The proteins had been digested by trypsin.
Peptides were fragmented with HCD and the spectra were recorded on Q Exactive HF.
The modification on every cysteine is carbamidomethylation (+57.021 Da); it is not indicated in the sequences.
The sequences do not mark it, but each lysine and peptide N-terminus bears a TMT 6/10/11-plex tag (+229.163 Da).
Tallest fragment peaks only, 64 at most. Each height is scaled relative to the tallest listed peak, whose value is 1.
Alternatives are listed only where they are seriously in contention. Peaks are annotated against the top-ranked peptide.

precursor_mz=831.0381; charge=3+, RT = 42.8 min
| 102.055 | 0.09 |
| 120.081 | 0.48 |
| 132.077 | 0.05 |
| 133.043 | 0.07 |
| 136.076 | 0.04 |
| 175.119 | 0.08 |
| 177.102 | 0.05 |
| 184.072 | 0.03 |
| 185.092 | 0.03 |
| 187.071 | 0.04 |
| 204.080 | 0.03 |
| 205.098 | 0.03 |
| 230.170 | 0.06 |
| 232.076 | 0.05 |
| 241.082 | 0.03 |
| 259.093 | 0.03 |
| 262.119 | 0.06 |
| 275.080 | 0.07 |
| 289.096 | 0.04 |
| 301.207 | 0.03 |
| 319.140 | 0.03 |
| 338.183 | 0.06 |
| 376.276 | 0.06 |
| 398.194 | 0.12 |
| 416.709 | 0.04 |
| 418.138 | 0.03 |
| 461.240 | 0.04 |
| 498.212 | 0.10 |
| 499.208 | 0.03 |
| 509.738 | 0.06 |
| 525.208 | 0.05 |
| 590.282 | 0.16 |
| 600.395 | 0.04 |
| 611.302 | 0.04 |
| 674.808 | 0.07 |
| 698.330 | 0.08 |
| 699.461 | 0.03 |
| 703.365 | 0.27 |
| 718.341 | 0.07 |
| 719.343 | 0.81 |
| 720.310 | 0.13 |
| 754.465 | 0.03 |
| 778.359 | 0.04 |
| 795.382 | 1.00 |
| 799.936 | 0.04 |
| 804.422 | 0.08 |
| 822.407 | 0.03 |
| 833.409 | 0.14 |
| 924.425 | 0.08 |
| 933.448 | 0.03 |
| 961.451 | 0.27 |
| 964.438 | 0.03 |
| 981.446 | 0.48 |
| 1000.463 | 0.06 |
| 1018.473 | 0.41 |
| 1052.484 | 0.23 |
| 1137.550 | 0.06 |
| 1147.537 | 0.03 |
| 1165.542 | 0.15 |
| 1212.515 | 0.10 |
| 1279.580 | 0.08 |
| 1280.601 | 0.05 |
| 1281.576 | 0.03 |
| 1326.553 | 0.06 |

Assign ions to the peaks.
102.055 → imm. E
120.081 → imm. F
133.043 → imm. C(cam)
136.076 → imm. Y
175.119 → y1
177.102 → GF-CO internal
185.092 → PS internal
187.071 → EG internal
204.080 → CA-CO internal
205.098 → GF internal
230.170 → whole tag
232.076 → CA internal
241.082 → EE-H2O internal
259.093 → EE internal
262.119 → FN internal
275.080 → NC internal
289.096 → CAG internal
301.207 → b1
319.140 → GFN internal
338.183 → y2
398.194 → y6++
418.138 → CAGE internal
461.240 → b2
498.212 → y3
590.282 → b3
611.302 → y4
698.330 → y5
703.365 → b4
778.359 → y6-NH3
795.382 → y6
924.425 → y7
961.451 → b6
981.446 → y8
1000.463 → b7-H2O
1018.473 → b7
1052.484 → y9
1137.550 → a8
1147.537 → b8-H2O
1165.542 → b8
1212.515 → y10
1279.580 → b9
1326.553 → y11

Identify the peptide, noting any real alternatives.
ACELEEGFNCAGEPSLCYR
Confidence: near certain, 99%
Next best: -

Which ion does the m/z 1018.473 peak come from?
m/z: 1018.473 | Ion: b7 | Description: the first 7 residues (ACELEEG), charge 1+

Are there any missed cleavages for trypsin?
No, none.

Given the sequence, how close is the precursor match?
Using the theoretical m/z of 831.0345, one obtains an error of +4.3 ppm.